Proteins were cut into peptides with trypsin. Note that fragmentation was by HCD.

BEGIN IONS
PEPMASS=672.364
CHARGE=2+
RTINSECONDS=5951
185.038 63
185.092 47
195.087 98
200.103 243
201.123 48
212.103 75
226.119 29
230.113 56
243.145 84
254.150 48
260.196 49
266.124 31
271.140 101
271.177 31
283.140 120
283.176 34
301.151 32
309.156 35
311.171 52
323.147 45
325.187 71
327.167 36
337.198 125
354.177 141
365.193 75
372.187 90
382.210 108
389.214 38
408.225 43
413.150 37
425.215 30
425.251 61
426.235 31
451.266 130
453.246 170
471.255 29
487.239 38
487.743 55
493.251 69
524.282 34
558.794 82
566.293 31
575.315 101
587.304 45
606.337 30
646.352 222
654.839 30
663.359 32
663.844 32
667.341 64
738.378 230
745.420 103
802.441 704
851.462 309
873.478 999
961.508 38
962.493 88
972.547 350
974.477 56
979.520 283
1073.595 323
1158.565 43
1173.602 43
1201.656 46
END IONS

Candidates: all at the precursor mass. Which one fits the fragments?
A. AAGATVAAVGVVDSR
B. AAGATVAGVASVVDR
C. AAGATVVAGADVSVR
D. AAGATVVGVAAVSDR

AAGATVAGVASVVDR, labeled B. The counts of b and y ions that match are 10 for A, 13 for B, 10 for C and 8 for D.

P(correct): 0.99
Annotation: y_3 +VDR at 389.214; y_5 +SV at 575.315; y_6 +A at 646.352; y_7 +V at 745.420; y_8 +G at 802.441; y_9 +A at 873.478; y_10 +V at 972.547; y_11 +T at 1073.595; y_13 +GA at 1201.656; b_3 +AAG at 200.103; b_4 +A at 271.140; b_5 +T at 372.187; b_6 +V at 471.255; b_5-H2O at 354.177; b_6-H2O at 453.246; b_7-H2O at 524.282; a_4 at 243.145; parent-H2O++ at 663.359; int(TV) at 201.123; int(GAT-H2O) at 212.103; int(GAT) at 230.113; int(AGAT) at 301.151